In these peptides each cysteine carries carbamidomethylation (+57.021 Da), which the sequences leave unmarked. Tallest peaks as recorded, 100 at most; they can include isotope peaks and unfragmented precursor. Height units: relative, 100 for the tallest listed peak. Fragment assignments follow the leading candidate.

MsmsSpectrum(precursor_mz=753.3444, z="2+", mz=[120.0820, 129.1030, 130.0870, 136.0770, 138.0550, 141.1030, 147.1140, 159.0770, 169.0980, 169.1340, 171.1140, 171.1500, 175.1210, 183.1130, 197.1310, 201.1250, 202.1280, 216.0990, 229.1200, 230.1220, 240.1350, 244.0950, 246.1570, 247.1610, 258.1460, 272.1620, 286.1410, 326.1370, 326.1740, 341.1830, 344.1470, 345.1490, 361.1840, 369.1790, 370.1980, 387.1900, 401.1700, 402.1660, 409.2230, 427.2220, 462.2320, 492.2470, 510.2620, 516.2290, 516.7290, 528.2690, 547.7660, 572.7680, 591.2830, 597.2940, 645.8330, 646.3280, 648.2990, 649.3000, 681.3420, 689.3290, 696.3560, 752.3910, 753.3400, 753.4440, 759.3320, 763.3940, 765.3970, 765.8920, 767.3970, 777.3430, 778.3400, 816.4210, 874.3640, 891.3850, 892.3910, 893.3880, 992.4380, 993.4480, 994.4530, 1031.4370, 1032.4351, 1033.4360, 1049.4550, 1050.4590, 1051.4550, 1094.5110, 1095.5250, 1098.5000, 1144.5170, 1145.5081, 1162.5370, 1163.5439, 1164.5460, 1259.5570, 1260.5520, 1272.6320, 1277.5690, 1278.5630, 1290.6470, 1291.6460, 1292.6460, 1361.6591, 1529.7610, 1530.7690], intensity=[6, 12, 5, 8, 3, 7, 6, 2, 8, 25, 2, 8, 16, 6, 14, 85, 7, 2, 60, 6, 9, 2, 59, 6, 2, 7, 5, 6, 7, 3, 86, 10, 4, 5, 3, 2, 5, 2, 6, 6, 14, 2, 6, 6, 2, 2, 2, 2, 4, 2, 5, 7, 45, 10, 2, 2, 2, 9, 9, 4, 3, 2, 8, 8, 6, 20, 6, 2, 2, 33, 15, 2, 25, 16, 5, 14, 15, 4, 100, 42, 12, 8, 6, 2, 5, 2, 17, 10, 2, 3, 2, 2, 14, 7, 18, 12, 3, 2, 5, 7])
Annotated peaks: 175.1210 y1 +R, 246.1570 y2 +A, 361.1840 y3 +D, 462.2320 y4 +T, 591.2830 y5 +E, 648.2990 y6 +G, 777.3430 y7 +E, 891.3850 y8 +N, 992.4380 y9 +T, 1049.4550 y10 +G, 1162.5370 y11 +L, 1277.5690 y12 +D, 229.1200 b2 +DL, 344.1470 b3 +D, 759.3320 y7-H2O, 874.3640 y8-NH3, 1031.4370 y10-H2O, 1032.4351 y10-NH3, 516.2290 y10-H2O^2, 572.7680 y11-H2O^2, 1259.5570 y12-H2O, 326.1370 b3-H2O, 597.2940 b6-H2O, 201.1250 a2, 753.3400 parent^2, 159.0770 int(GT), 171.1140 int(LG), 216.0990 int(TN), 244.0950 int(NE), 272.1620 int(LGT), 286.1410 int(DLG), 387.1900 int(DLGT), 402.1660 int(GTNE), 202.1280 a2 13C, 230.1220 b2 13C, 247.1610 y2 13C, 345.1490 b3 13C, 516.7290 y10-H2O^2 13C, 649.3000 y6 13C, 778.3400 y7 13C, 892.3910 y8 13C, 893.3880 y8 13C2, 993.4480 y9 13C, 994.4530 y9 13C2, 1033.4360 y10-NH3 13C, 1050.4590 y10 13C, 1051.4550 y10 13C2, 1163.5439 y11 13C, 1164.5460 y11 13C2, 1260.5520 y12-H2O 13C, 1278.5630 y12 13C
Putative peptide: DLDLGTNEGETDAR (prob. 99%)
Modified residues: none; Molecular formula: C59H96N18O28; Share of listed intensity explained: 74%; Cleavages seen: 12 of 13; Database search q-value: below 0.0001; Precursor neutral mass: 1504.674 Da

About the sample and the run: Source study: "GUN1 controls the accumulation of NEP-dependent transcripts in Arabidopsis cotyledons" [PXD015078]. The sample was obtained from Arabidopsis thaliana. Recorded for this sample: strain: Col-0; genotype: wild type; material: seedlings (cotyledons); treatment: lincomycin; time: 6 days after sowing; extract: soluble protein fraction. Protein digestion was performed with trypsin. Source instrument: Q Exactive.